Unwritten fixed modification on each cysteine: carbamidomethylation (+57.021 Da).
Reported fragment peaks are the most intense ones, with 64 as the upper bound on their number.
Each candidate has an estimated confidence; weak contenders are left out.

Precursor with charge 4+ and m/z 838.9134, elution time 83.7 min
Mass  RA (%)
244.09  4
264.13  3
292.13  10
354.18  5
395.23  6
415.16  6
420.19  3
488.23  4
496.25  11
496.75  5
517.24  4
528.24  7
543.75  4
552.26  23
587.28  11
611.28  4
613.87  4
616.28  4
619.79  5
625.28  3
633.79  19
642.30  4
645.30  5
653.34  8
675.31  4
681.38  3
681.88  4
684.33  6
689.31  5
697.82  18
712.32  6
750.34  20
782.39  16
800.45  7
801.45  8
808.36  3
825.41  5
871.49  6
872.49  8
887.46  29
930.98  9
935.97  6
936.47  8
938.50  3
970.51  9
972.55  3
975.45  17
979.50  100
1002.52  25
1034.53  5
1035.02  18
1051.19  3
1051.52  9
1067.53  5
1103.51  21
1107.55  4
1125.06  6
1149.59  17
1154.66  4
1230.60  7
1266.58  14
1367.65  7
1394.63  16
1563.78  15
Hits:
1) AEETRYPQQYQPSPLPVHYELLTDGYTR via the M+1 peak [fairly high, 90%]
Monoisotopic mass: 3350.6208 Da
Explained intensity: 77%
Backbone bonds with an ion: 18 of 27
From protein: Putative RNA-binding protein 15B (RBM15B, Q8NDT2)
Species: Homo sapiens
Precursor neutral mass: 3351.624 Da (M+1 peak)
Order not fixed by the main ion series: A1-E2, E3-R5, P7-Q8, P14-L15, P16-V17, G25-R28
Peak assignments: y(4) (496.25), y(5) (611.28), y(6) (712.32), y(7) (825.41), y(8) (938.50), y(9) (1067.53), y(10) (1230.60), y(11) (1367.65), y(11)++ (684.33), y(13) (1563.78), y(13)++ (782.39), y(15)++ (887.46), y(16)++ (930.98), y(17)++ (979.50), y(17)+++ (653.34), y(19)++ (1125.06), y(26)+++ (1051.19), b(5) (587.28), b(6) (750.34), b(8) (975.45), b(8)++ (488.23), b(9) (1103.51), b(9)++ (552.26), b(10) (1266.58), b(10)++ (633.79), b(11) (1394.63), b(11)++ (697.82), y(17)-H2O++ (970.51), y(18)-H2O++ (1034.53), y(18)-NH3++ (1035.02), b(9)-NH3++ (543.75), b(10)-NH3++ (625.28), b(11)-NH3++ (689.31), int QY-CO (264.13), int QY (292.13), int PQQ (354.18), int PSPL (395.23), int QQY (420.19), int YPQQ (517.24), int PQQYQ (645.30), y(26)+++ 13C (1051.52)

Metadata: Source organism: Homo sapiens. Sample conditions: strain: U2OS; treatment: hydroxyurea; time: 2 h; extract: His10-SUMO-2 conjugate purification (denaturing). The digesting enzyme was trypsin. Precursors were fragmented using HCD.